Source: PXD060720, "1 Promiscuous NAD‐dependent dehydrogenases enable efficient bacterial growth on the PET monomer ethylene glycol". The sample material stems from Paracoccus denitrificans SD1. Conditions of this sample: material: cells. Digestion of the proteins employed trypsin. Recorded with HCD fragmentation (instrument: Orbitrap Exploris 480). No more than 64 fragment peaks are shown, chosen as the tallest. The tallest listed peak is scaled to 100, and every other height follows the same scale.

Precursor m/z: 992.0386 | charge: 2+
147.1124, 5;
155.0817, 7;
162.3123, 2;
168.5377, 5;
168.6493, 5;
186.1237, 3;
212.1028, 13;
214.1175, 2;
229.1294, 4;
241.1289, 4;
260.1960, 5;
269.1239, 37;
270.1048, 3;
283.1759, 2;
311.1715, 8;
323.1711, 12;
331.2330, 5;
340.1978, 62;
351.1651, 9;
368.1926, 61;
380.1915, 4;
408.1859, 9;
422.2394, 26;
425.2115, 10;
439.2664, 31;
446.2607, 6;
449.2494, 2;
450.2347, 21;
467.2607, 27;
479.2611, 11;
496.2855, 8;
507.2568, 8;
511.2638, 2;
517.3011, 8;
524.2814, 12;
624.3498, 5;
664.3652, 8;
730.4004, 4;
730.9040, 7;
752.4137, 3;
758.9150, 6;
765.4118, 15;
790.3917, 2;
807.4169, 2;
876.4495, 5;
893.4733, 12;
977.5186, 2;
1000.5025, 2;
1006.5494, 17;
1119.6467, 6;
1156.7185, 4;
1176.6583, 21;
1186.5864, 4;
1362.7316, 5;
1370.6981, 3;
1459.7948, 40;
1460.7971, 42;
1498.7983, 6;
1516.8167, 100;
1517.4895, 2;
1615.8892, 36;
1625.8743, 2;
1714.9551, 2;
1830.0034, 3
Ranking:
* GPNVVGPWGLLQTFADALK 0.99
Molecular formula: C93H143N23O25 | Calculated mass: 1982.0625 Da | Error: +0.1 ppm | Matched intensity: 85% | Bonds covered: 17 of 18 | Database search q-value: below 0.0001 | Taxon: Paracoccus denitrificans | Measured neutral mass: 1982.063 Da
Marked peaks:
y14	1516.8167
a4	340.1978
b4	368.1926
y13 iso1	1460.7971
y13	1459.7948
b3	269.1239
y15	1615.8892
a5	439.2664
b5	467.2607
b5-NH3	450.2347
y11	1176.6583
y9	1006.5494
y7	765.4118
internal-PN	212.1028
b6	524.2814
y8	893.4733
b4-NH3	351.1651
b6-NH3	507.2568
y6	664.3652
a6	496.2855
y5	517.3011
internal-PNV	311.1715
b2	155.0817
y13(2+) iso1	730.9040
y10	1119.6467
y14(2+)	758.9150
y4	446.2607
y14-H2O	1498.7983
y8-NH3	876.4495
y2	260.1960
y1	147.1124
y12	1362.7316
y3	331.2330
y13(2+)	730.4004
a3	241.1289
internal-NV-CO	186.1237
b8	807.4169
b8-NH3	790.3917
b5-H2O	449.2494
b10	977.5186
internal-NV	214.1175
y16	1714.9551